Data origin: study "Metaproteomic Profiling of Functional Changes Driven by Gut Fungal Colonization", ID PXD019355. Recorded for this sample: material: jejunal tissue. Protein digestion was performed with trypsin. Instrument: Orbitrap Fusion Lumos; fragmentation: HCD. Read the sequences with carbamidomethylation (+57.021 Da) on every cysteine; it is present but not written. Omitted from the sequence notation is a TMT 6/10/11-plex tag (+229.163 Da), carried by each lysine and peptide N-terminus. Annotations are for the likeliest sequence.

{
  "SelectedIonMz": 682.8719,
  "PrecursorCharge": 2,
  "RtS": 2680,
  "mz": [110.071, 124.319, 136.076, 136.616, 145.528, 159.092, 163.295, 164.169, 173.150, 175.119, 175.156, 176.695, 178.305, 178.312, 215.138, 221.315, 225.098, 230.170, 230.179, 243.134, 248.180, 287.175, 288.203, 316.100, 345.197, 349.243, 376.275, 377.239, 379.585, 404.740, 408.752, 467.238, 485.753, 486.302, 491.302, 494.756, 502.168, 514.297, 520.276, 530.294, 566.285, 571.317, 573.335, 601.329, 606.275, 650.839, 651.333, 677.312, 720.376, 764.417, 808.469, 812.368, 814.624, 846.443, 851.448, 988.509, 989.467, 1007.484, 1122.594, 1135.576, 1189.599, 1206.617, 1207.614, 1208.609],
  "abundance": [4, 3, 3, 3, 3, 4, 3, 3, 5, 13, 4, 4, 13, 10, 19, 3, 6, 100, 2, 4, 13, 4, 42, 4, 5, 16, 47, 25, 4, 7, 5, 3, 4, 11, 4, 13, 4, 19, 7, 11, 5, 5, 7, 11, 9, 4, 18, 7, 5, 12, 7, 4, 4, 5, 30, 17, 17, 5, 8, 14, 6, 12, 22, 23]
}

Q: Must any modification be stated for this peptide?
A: No, none to report.

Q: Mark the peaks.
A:
376.28 y1 +K
491.30 y2 +D
651.33 y3 +C
764.42 y4 +L
851.45 y5 +S
988.51 y6 +H
494.76 y6^2
377.24 b1 +F
514.30 b2 +H
601.33 b3 +S
989.47 b6 +LCD
485.75 y6-H2O^2
349.24 a1
486.30 a2
573.34 a3
110.07 imm. H
230.17 cleaved tag

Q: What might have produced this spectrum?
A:
1. FHSLCDK (very high, 99%)